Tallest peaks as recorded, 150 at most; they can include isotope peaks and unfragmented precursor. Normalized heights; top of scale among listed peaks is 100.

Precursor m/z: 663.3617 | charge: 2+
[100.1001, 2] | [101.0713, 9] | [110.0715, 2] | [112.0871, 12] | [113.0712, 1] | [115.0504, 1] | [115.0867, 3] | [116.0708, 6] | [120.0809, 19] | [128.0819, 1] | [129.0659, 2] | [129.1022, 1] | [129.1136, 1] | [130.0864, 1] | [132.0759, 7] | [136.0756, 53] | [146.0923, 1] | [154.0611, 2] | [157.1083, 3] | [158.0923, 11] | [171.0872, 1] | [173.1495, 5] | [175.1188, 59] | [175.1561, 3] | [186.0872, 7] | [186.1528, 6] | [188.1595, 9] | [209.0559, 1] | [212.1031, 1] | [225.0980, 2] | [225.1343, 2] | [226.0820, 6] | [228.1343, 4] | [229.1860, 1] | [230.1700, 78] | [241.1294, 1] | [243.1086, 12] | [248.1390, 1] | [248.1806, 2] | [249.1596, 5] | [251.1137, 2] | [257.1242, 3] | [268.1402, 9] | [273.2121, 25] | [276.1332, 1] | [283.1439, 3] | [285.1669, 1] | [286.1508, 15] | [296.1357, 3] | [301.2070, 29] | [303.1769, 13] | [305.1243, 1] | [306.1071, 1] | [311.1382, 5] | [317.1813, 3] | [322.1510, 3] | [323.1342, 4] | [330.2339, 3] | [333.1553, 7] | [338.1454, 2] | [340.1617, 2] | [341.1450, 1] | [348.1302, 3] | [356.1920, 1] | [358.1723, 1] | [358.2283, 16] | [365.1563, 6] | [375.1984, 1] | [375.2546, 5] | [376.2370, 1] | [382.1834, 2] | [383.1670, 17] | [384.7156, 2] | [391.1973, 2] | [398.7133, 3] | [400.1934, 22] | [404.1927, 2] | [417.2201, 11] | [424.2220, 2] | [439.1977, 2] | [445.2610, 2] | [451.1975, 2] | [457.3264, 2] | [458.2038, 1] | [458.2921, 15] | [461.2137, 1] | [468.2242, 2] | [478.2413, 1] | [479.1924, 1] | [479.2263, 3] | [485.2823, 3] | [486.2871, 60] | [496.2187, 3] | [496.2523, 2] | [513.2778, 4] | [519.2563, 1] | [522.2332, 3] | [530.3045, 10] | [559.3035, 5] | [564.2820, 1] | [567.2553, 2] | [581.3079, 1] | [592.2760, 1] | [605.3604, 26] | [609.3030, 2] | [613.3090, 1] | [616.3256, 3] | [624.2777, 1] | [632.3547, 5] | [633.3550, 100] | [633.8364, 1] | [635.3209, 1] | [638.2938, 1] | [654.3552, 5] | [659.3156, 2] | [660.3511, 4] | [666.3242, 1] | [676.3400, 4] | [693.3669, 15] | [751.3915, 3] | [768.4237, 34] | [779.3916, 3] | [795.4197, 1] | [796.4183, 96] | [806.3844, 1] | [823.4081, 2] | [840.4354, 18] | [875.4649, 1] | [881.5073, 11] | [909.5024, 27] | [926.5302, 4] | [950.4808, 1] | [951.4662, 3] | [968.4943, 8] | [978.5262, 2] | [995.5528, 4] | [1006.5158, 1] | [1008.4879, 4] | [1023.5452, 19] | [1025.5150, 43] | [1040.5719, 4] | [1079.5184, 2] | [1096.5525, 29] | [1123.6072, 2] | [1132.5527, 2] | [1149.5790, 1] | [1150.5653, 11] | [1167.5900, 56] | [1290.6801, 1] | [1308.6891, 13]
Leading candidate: (+229.16)-AGQFYINQR
Reliability: secure
Mods: a TMT 6/10/11-plex tag on the N-terminus
Elemental formula: C57[13C]4H93N16[15N]O16
Cleavages seen: 8 of 8
Protein match: Small ribosomal subunit protein uS2 (rpsB, P66543)
Location: 87-95
Species: Staphylococcus aureus
Precursor neutral mass: 1324.709 Da
Labelled peaks: imm Q = 101.0713, imm R-NH3 = 112.0871, imm F = 120.0809, imm R = 129.1136, imm Y = 136.0756, y1-H2O = 157.1083, y1-NH3 = 158.0923, y1 = 175.1188, internal-GQ = 186.0872, internal-IN = 228.1343, intact tag = 230.1700, internal-NQ = 243.1086, internal-QF-CO = 248.1390, a1 = 273.2121, internal-QF = 276.1332, internal-FY-CO = 283.1439, y2-H2O = 285.1669, y2-NH3 = 286.1508, b1 = 301.2070, y2 = 303.1769, internal-FY = 311.1382, a2 = 330.2339, internal-GQF = 333.1553, internal-INQ = 356.1920, b2 = 358.2283, internal-YIN = 391.1973, y3-NH3 = 400.1934, y3 = 417.2201, internal-FYI = 424.2220, internal-QFY = 439.1977, a3 = 458.2921, b3 = 486.2871, internal-GQFY = 496.2187, y4-NH3 = 513.2778, internal-YINQ = 519.2563, y4 = 530.3045, a4 = 605.3604, b4-NH3 = 616.3256, b4 = 633.3550, prec-H2O^2+ = 654.3552, y5-NH3 = 676.3400, y5 = 693.3669, a5 = 768.4237, b5-NH3 = 779.3916, b5 = 796.4183, y6-NH3 = 823.4081, y6 = 840.4354, a6 = 881.5073, b6 = 909.5024, y7-NH3 = 951.4662, y7 = 968.4943, a7 = 995.5528, b7-NH3 = 1006.5158, y8-NH3 = 1008.4879, b7 = 1023.5452, y8 = 1025.5150

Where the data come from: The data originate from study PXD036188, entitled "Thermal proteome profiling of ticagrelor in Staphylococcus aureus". Sampled organism(s): Staphylococcus aureus. Sample conditions: tmt mix: ticagrelor doses and temperatures (2D thermal proteome profiling). The peptides come from proteins digested with trypsin. Source instrument: Q Exactive.